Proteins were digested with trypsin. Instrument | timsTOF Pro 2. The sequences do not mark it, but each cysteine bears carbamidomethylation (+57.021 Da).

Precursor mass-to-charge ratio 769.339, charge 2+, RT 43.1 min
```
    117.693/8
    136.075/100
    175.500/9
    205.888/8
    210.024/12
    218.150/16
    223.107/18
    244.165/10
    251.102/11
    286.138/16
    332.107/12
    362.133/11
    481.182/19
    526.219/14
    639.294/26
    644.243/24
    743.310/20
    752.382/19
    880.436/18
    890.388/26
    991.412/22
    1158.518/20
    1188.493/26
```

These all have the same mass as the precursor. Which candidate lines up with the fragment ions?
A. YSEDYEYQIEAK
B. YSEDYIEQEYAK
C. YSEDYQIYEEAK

YSEDYQIYEEAK, labeled C.

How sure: 99%
Peak annotations: Y immonium = 136.075, y5 = 639.294, y9 = 1158.518, y6 = 752.382, a2 = 223.107, y7 = 880.436, y2 = 218.150, internal SED = 332.107, b2 = 251.102, b3-H2O = 362.133